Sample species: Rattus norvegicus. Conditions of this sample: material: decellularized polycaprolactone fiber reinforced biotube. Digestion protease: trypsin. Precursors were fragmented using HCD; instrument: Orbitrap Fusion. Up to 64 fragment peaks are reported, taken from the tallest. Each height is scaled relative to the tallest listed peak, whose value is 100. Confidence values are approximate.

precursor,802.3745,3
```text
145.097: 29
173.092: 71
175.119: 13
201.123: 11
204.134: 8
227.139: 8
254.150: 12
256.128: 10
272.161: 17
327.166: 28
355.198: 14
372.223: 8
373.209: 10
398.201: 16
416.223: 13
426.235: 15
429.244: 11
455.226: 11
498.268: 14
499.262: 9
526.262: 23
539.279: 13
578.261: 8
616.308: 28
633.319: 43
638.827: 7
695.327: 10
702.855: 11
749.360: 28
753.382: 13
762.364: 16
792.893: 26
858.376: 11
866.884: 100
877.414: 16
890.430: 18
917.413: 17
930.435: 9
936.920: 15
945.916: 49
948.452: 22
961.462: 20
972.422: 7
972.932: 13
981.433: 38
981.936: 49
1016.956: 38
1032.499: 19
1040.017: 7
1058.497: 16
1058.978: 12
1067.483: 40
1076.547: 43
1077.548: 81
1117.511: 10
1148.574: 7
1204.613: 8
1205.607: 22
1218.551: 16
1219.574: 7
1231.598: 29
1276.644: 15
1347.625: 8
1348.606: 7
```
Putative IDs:
#1 TAVTAAGTPC[Carbamidomethyl]QEWAAQEPHSHR - confident
Precursor error: +1.6 ppm
Intensity explained: 58%
Backbone bonds with an ion: 15 of 21
Protein match: Plasminogen (Plg, Q01177)
Protein positions: 493-514
Organism: Rattus norvegicus
Order not fixed by the main ion series: T1-A2, P9-C10, E12-W13, P18-H21
Assignments:
145.097 → a2+
173.092 → b2+
175.119 → y1+
201.123 → internal VT
254.150 → b3-H2O+
256.128 → internal GTP
272.161 → b3+
327.166 → internal AGTP
355.198 → b4-H2O+
373.209 → b4+
426.235 → b5-H2O+
633.319 → y5+
762.364 → y6+
858.376 → y14-NH3++
866.884 → y14++
890.430 → y7+
917.413 → y15++
930.435 → b10+
936.920 → y16-H2O++
945.916 → y16++
961.462 → y8+
972.422 → y17-H2O++
972.932 → y17-NH3++
981.433 → y17++
981.936 → y17++ isotope
1016.956 → y18++
1032.499 → y9+
1058.497 → b11+
1058.978 → y19-NH3++
1067.483 → y19++
1347.625 → y11+